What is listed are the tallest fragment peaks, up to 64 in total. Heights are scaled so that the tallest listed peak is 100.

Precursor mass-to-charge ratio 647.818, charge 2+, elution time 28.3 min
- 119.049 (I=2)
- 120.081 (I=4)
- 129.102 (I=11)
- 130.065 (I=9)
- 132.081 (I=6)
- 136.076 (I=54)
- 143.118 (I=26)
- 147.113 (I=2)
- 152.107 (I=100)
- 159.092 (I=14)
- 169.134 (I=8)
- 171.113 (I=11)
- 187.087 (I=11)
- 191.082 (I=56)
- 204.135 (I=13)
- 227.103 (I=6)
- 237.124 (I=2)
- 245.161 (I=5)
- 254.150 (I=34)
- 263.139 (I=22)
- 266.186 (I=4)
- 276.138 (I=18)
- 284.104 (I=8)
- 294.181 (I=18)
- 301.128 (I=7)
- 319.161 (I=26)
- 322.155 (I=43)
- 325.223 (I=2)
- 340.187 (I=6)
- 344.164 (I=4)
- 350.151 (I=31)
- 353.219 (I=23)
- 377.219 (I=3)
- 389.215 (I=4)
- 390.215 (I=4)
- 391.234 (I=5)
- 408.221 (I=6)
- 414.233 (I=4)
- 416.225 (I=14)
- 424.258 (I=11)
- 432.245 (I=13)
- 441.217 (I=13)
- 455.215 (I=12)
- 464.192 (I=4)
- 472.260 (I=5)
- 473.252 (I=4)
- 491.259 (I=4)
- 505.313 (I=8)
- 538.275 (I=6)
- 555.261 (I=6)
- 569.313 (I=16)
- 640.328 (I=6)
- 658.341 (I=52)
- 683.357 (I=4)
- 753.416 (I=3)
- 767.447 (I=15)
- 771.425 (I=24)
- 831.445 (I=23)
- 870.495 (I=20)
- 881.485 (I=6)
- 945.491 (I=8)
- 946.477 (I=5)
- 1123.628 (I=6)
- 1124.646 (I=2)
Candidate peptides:
- YWNPK[Crotonyl]M[Oxidation]KPF: 90%
Explained intensity: 32% | Backbone bonds with an ion: 5 of 8 | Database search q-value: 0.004 | Protein's organism: Escherichia coli | Peptide ends: one end was not made by the enzyme | Stretches of unproven order: Y1-W2, P4-K5, P8-F9
Annotated peaks:
Imm-Y 136.08
a2 322.16
b2 350.15
y6 831.45
y2 263.14
internal PK[Crotonyl]M[Oxidation]K 569.31
y6-CH4SO 767.45
Imm-W 159.09
y6^2+ 416.23
internal PK[Crotonyl]M[Oxidation] 441.22
y7 945.49
y4 538.28
y7-CH4SO 881.49
internal NPK[Crotonyl]M[Oxidation] 555.26
y3 391.23
internal K[Crotonyl]M[Oxidation]K 472.26
y7^2+ 473.25
b3 464.19
Imm-F 120.08

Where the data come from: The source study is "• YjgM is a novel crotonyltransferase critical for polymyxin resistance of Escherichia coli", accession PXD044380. Source species: Escherichia coli. Conditions of this sample: material: whole-cell protein; genotype: wild type; extract: crotonyl-lysine peptide enrichment. The digestion used trypsin. Data were collected with HCD fragmentation on Q Exactive.